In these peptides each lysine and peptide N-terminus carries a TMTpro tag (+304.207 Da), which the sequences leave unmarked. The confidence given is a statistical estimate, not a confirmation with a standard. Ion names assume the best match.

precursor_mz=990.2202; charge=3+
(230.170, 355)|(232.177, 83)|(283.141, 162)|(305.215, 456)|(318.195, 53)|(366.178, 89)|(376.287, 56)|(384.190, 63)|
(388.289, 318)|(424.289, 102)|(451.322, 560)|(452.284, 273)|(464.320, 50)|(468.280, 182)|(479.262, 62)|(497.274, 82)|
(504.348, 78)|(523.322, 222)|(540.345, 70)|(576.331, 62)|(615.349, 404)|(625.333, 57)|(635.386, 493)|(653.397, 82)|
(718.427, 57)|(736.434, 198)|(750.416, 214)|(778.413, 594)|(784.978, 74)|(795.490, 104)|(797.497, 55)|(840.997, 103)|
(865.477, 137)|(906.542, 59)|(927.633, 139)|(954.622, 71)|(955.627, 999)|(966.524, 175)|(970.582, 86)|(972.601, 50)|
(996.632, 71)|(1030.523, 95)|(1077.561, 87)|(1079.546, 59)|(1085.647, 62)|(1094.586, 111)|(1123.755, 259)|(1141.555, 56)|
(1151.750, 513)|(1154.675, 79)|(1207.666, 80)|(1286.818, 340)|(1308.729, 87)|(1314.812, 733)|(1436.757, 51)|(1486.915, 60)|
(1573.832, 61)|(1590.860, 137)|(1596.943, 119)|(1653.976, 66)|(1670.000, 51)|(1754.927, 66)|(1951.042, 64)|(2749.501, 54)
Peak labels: 451.322: y1, 653.397: y2, 1030.523: y5, 452.284: b1, 523.322: b2, 955.627: b3, 1151.750: b5, 1314.812: b6, 1596.943: b9, 635.386: y2-18, 736.434: y3-64, 865.477: y4-64, 966.524: y5-64, 1094.586: y6-64, 1141.555: y6-17, 1207.666: y7-64, 1590.860: y11-64, 424.289: a1, 927.633: a3, 1123.755: a5, 1286.818: a6, 283.141: internal-PGQ, 384.190: internal-PGQT, 497.274: internal-PGQTL, 625.333: internal-PGQTLQ, 305.215: intact tag
Match: FAKPVYPGQTLQTEM(ox)W(ox)K
How sure: 90%
Mods: oxidation on M15 and oxidation on W16; Formula: C119[13C]21H217N25[15N]6O36S; Theoretical neutral mass: 2967.6350 Da; Mass error: +1.3 ppm; Share of listed intensity explained: 61%; Bonds covered: 9 of 16; From protein: Peroxisomal multifunctional enzyme type 2 (Hsd17b4, P51660); Protein positions: 562-578; Protein's organism: Mus musculus; Measured neutral mass: 2967.639 Da; Order not fixed by the main ion series: P4-V5, P7-Q9, T10-Q12, T13-M15

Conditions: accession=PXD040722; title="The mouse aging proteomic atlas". Sample organism: Mus musculus. The sample: strain: C57BL/6J; genotype: wild type; mixed in run: ages 6, 15, 24 and 30 months. Enzymatic digestion was performed using trypsin. Acquisition was done on Orbitrap Fusion Lumos.